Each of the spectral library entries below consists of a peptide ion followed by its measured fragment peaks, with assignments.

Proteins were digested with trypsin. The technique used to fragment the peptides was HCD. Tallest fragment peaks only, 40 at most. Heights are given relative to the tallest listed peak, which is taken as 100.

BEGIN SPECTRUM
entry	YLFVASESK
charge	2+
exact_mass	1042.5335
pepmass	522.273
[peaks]
110.072|20
115.087|5
120.081|34 = imm F
129.103|30 = y1-18
130.087|14 = y1-17
136.076|100 = imm Y
143.118|25 = int. VA-28
147.113|23 = y1
171.113|16 = int. VA
173.129|7
175.120|15
197.129|6
219.150|10 = int. FV-28
234.146|10 = y2
242.151|5
244.166|12
247.108|7
247.144|6 = int. FV
248.163|5
249.161|35 = a2
258.145|5 = int. VAS
270.145|6
277.155|11 = b2
332.199|6
360.194|7
450.224|6 = y4
471.289|5
514.226|5
517.303|6
591.323|5
620.325|10 = y6
646.342|9
682.354|11
743.469|5
759.427|15
767.398|19 = y7
795.443|5
843.512|5
844.518|6
872.494|6
END SPECTRUM
Confidence in the match: confident, 99%

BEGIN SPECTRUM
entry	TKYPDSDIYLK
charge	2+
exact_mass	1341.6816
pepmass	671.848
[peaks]
129.103|100 = y1-18
130.087|6 = y1-17
136.076|15 = imm Y
147.114|12 = y1
175.120|3
185.129|3
199.182|3
212.141|10 = b2-18
226.156|3
227.178|4
228.135|6
230.151|42 = b2
244.167|19
247.144|6
260.199|5 = y2
315.205|6
320.162|15
356.218|4
358.181|4
375.204|11 = b3-18
393.215|30 = b3
397.139|3
415.147|16 = int. PDSD
423.262|11 = y3
444.249|3
475.749|7 = y8^2
500.237|7
528.231|11 = int. PDSDI
536.348|7 = y4
578.212|5
663.301|7
691.295|16 = int. PDSDIY
738.410|9 = y6
776.391|3
804.382|5
853.418|8
854.386|4
950.487|48 = y8
1016.438|4
1113.551|23 = y9
END SPECTRUM
Confidence in the match: confident, 99%

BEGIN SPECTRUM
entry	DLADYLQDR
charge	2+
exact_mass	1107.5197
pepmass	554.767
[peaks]
110.072|9
120.081|25
128.108|4
129.103|14
130.087|7
136.076|20 = imm Y
147.113|14
158.093|3 = y1-17
164.072|5
173.129|100
175.120|14 = y1
181.098|5
183.114|3
183.150|4
199.181|5
201.124|52 = a2
211.146|3
213.088|3
215.140|3
226.469|3
227.176|3
229.119|13 = b2
260.199|4
312.154|3
373.282|8
418.206|3 = y3
507.255|3
517.243|4
529.374|5
531.292|5 = y4
535.254|3
584.266|3
648.341|4
694.353|11 = y5
733.465|7
797.442|3
809.380|9 = y6
820.498|6
880.419|16 = y7
907.529|27
END SPECTRUM
Confidence in the match: confident, 99%

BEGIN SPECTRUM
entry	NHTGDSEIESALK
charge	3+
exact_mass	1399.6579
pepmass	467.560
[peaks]
110.072|34 = imm H
120.081|23
129.103|100 = y1-18
130.087|27 = y1-17
136.076|44
147.113|47 = y1
173.129|15
175.120|17
185.166|30
187.146|8
197.130|7
199.073|8
213.162|9
215.141|9
235.084|9 = b2-17
252.111|20 = b2
260.197|12 = y2
275.209|18
288.121|9 = int. ESA
418.267|15 = y4
439.161|12
475.324|21
517.278|8
518.281|9
525.206|11 = b5
529.304|9 = y5-18
547.311|24 = y5
574.230|7
586.359|9
594.230|8 = b6-18
602.224|9
604.374|13
612.244|9 = b6
660.393|15 = y6
671.244|14
689.253|21
717.384|10
718.395|26
723.275|7 = b7-18
741.273|12 = b7
END SPECTRUM
Confidence in the match: confident, 99%

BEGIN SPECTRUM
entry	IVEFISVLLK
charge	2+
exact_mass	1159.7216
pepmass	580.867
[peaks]
110.072|7
120.081|33 = imm F
129.103|10 = y1-18
130.087|7 = y1-17
136.076|11
147.113|13 = y1
175.120|8
185.166|100 = a2
201.124|10 = int. IS
213.161|34 = b2
229.120|9 = int. VE
231.114|6
233.165|9 = int. FI-28
249.125|8 = int. EF-28
257.181|4
260.198|10 = y2
261.161|4 = int. FI
277.119|10 = int. EF
282.182|5 = int. ISV-18
300.194|8 = int. ISV
342.204|7 = b3
373.282|16 = y3
390.202|4 = int. EFI
429.249|7
441.215|5
445.206|4
459.225|7
472.352|6 = y4
477.239|4 = int. EFIS
513.354|8
558.295|14
559.385|16 = y5
576.307|7
671.385|5 = b6-18
672.475|11 = y6
689.387|4 = b6
819.538|16 = y7
930.560|4
948.580|32 = y8
1047.647|7 = y9
END SPECTRUM
Confidence in the match: confident, 99%